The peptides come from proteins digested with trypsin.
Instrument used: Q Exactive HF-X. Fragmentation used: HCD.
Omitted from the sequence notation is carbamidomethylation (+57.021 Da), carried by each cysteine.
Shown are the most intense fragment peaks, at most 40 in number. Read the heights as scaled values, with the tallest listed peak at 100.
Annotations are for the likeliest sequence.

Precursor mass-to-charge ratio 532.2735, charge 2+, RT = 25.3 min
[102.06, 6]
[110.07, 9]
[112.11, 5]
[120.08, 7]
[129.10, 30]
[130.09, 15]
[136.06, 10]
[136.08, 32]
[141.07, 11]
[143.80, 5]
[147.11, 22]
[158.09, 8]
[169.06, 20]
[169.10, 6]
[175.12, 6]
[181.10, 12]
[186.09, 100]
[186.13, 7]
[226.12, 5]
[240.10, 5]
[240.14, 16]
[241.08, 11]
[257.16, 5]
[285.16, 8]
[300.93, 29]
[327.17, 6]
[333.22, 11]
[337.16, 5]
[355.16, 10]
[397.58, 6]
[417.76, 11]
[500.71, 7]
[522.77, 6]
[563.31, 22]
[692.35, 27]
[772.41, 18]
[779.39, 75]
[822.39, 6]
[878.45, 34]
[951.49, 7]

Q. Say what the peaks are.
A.
- imm E, 102.06
- y1-H2O, 129.10
- y1-NH3, 130.09
- y1, 147.11
- a2, 158.09
- b2-NH3, 169.06
- b2, 186.09
- a3, 257.16
- b3, 285.16
- y3, 333.22
- b4-NH3, 355.16
- y5, 563.31
- y6, 692.35
- y7, 779.39
- y8, 878.45

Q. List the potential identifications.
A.
1. ANVSETESVK [99%]

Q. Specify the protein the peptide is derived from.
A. CopY/TcrY family copper transport repressor (RAK27_05980, A0AAW9JX34, Carnobacterium maltaromaticum), residues 72 to 81.

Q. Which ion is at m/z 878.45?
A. For m/z 878.45, the assignment is y8: the last 8 residues (VSETESVK), charge 1+.

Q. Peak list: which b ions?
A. b2 and b3.